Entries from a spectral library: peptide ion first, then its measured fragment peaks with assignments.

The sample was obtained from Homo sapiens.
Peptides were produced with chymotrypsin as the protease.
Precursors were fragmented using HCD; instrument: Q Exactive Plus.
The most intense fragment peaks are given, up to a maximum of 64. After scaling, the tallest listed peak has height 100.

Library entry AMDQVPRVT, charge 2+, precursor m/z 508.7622
101.07 ... 4 imm. Q
104.05 ... 5 imm. M
110.07 ... 20
120.08 ... 18
127.09 ... 36
129.10 ... 100
132.10 ... 6
133.06 ... 4
136.08 ... 10
143.12 ... 7
157.10 ... 10
166.09 ... 9
171.11 ... 15
173.13 ... 6
175.09 ... 33 a2
178.05 ... 6
182.08 ... 11
183.11 ... 5
183.15 ... 4
185.09 ... 4
189.12 ... 5
201.12 ... 5 y2-H2O
203.08 ... 13 b2
210.03 ... 10
214.12 ... 4
225.16 ... 9
228.17 ... 7
239.10 ... 15
242.15 ... 4
242.19 ... 4
244.09 ... 10
270.18 ... 9
316.15 ... 4
318.11 ... 5 b3
321.16 ... 7
327.20 ... 7
335.14 ... 4
338.17 ... 6
345.22 ... 18
355.69 ... 6
390.20 ... 4
458.79 ... 7
472.29 ... 48 y4
473.30 ... 9
481.33 ... 10
487.89 ... 5
490.26 ... 6
499.33 ... 4
501.30 ... 5
517.34 ... 4
571.36 ... 14 y5
582.36 ... 5
600.38 ... 5
613.32 ... 5
621.29 ... 5
630.25 ... 6
662.81 ... 6
665.78 ... 5
682.39 ... 5 y6-NH3
699.42 ... 14 y6
710.37 ... 4
788.49 ... 11
797.42 ... 4 y7-NH3
814.44 ... 35 y7
Confidence: near certain, 99%

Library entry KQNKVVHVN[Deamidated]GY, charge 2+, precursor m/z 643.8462
101.07 ... 13 imm. Q
110.07 ... 23 imm. H
129.10 ... 100
136.08 ... 27 imm. Y
169.10 ... 7
182.08 ... 25 y1
209.14 ... 9 internal-VH-CO
210.03 ... 6
222.12 ... 10
237.13 ... 23 internal-VH
239.15 ... 15 b2-H2O
240.13 ... 28 b2-NH3
257.16 ... 11 b2
290.11 ... 9
336.12 ... 10 y3-H2O
336.21 ... 9 internal-VVH
352.16 ... 8 internal-HVN[Deamidated]
354.13 ... 34 y3
354.17 ... 6 b3-NH3
371.21 ... 6 b3
403.76 ... 6
409.24 ... 10 b7-NH3²⁺
417.75 ... 33 b7²⁺
444.78 ... 12
452.24 ... 6
453.20 ... 38 y4
453.29 ... 32
458.77 ... 11 b8-NH3²⁺
467.28 ... 50 b8²⁺
476.30 ... 7
499.30 ... 10 b4
516.28 ... 13 b9-NH3²⁺
524.80 ... 58 b9²⁺
553.31 ... 12 b10²⁺
562.32 ... 10
570.80 ... 9
571.29 ... 15 y10-NH3²⁺
578.34 ... 9
579.80 ... 6 y10²⁺
580.36 ... 13 b5-H2O
581.34 ... 7 b5-NH3
590.26 ... 40 y5
598.37 ... 12 b5
602.86 ... 8
626.33 ... 11
629.33 ... 11
634.85 ... 21 parent-H2O²⁺
635.33 ... 24 parent-NH3²⁺
677.41 ... 17
689.32 ... 21 y6
692.31 ... 12
697.43 ... 16 b6
788.41 ... 15 y7
792.44 ... 10
805.47 ... 7
806.49 ... 7
817.48 ... 6 b7-NH3
834.49 ... 30 b7
916.50 ... 10 y8
933.56 ... 25 b8
937.39 ... 17
1030.53 ... 33 y9
1141.57 ... 8 y10-NH3
1158.59 ... 9 y10
Confidence: near certain, 99%